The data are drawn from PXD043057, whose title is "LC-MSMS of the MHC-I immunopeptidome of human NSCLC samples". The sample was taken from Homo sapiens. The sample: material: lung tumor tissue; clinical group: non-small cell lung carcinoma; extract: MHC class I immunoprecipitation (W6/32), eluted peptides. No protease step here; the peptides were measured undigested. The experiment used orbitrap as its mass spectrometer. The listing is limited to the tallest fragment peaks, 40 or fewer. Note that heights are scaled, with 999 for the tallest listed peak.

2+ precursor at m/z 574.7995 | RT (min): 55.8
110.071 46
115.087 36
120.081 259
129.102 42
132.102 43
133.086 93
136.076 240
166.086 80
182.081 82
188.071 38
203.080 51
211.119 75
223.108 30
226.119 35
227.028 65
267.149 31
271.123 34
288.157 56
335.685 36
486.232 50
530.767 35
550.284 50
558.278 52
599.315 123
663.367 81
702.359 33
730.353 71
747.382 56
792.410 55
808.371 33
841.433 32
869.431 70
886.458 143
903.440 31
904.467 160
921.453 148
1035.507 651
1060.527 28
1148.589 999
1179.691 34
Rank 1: AREELMRML (confidence 99%)
Explained intensity: 47%; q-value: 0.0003
Peak labels: 132.102 is y1; 211.119 is b2-NH3; 486.232 is b4; 530.767 is y8-NH3²⁺; 550.284 is y4; 599.315 is b5; 663.367 is y5; 702.359 is a6; 730.353 is b6; 792.410 is y6; 869.431 is b7-NH3; 886.458 is b7; 903.440 is y7-H2O; 921.453 is y7; 1060.527 is y8-NH3; 1148.589 is p